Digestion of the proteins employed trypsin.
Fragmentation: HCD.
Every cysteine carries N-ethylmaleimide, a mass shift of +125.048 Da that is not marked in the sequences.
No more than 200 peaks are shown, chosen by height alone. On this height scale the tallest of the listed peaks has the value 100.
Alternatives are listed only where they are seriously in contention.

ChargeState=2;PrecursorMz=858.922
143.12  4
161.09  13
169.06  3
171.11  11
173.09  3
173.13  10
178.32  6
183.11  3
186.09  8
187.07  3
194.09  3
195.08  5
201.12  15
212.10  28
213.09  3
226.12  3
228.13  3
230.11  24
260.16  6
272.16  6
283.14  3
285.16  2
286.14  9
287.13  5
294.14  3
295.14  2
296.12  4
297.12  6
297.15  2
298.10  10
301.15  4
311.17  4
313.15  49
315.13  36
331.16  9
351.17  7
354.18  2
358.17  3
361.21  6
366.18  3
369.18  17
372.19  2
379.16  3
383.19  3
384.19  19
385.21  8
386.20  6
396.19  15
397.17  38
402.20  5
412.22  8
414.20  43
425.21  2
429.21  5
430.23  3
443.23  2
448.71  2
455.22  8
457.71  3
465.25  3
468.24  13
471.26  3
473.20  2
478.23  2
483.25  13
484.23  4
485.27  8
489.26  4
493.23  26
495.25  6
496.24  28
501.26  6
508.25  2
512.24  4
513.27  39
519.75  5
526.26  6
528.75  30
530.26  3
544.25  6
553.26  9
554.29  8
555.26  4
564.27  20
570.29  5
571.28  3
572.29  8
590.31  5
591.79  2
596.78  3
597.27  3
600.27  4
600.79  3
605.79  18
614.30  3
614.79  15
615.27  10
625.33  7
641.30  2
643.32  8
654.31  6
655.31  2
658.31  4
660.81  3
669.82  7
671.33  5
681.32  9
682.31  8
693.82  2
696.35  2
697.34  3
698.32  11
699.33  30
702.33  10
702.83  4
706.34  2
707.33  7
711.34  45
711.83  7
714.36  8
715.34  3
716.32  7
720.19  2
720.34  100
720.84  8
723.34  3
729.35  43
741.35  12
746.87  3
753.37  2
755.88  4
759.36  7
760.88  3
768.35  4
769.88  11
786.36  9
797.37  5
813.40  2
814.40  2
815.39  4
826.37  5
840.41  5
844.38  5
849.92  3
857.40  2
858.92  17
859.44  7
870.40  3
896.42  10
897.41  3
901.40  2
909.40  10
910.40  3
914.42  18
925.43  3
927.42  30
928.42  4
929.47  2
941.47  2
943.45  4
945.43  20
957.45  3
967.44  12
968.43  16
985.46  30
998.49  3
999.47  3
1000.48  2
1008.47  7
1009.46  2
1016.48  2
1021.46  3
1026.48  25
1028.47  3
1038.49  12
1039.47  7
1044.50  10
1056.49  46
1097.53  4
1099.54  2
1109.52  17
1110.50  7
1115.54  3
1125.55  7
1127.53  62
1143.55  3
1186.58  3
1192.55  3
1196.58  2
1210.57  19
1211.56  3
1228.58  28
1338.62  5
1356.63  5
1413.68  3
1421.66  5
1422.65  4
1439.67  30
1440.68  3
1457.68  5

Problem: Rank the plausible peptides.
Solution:
- QGEVVGESQAAATQTVAA | 99%

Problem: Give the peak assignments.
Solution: y2 (161.09), y3 (260.16), y4 (361.21), y5 (489.26), y6 (590.31), b2 (186.09), b3 (315.13), b4 (414.20), b5 (513.27), b6 (570.29), b7 (699.33), b8 (786.36), b9 (914.42), b10 (985.46), b11 (1056.49), b12 (1127.53), b13 (1228.58), b14 (1356.63), b15 (1457.68), y5-H2O (471.26), y13-H2O (1186.58), b2-NH3 (169.06), b3-H2O (297.12), b3-NH3 (298.10), b4-H2O (396.19), b4-NH3 (397.17), b5-H2O (495.25), b5-NH3 (496.24), b6-NH3 (553.26), b7-H2O (681.32), b7-NH3 (682.31), b8-H2O (768.35), b9-H2O (896.42), b10-H2O (967.44), b10-NH3 (968.43), b11-H2O (1038.49), b11-NH3 (1039.47), b12-H2O (1109.52), b12-NH3 (1110.50), b13-H2O (1210.57), b14-H2O (1338.62), b15-H2O (1439.67), a3 (287.13), a4 (386.20), a5 (485.27), a7 (671.33), a12 (1099.54), parent-H2O^2 (849.92), parent^2 (858.92), VA-CO internal (143.12), VA internal (171.11), AT internal (173.09), TV-CO internal (173.13), TV-H2O internal (183.11), GE internal (187.07), TV internal (201.12), TQ-H2O internal (212.10), TQ internal (230.11), TVA internal (272.16), ATQ-H2O internal (283.14), GEV internal (286.14), ATQ internal (301.15), TQT-H2O internal (313.15), TQT internal (331.16), SQAA internal (358.17), AATQ internal (372.19), GEVV internal (385.21), ATQT internal (402.20), TQTV internal (430.23), b15-H2O+i (1440.68)

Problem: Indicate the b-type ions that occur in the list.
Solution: b2, b3, b4, b5, b6, b7, b8, b9, b10, b11, b12, b13, b14 and b15.